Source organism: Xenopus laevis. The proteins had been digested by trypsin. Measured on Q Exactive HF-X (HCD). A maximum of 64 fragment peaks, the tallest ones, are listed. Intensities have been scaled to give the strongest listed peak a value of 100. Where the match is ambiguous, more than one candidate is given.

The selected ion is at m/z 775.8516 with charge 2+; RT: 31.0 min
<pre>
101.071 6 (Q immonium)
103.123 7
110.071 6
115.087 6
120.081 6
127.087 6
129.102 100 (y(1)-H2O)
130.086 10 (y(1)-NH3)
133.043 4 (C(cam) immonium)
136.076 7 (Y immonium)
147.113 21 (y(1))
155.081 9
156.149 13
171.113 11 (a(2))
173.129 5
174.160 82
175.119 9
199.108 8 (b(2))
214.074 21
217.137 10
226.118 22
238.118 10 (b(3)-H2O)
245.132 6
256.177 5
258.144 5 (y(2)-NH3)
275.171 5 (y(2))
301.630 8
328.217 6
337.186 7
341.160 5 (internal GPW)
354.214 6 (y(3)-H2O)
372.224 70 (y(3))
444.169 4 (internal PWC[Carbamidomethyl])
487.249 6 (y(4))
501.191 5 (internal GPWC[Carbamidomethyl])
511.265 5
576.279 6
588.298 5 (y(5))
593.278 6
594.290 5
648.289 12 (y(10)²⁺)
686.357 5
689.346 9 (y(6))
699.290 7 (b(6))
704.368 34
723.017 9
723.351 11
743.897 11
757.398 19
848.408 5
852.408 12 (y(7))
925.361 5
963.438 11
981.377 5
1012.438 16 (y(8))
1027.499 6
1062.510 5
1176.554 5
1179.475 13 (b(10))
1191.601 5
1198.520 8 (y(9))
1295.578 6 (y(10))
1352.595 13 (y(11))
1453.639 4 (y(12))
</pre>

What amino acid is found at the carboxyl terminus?
Lysine (K).

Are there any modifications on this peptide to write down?
Yes - carbamidomethylation on C6.

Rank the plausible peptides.
PTGPWC[Carbamidomethyl]YTTDPQK
P(correct): 99%

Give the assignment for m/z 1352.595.
That peak, m/z 1352.595, is y(11): the last 11 residues (GPWCYTTDPQK), charge 1+.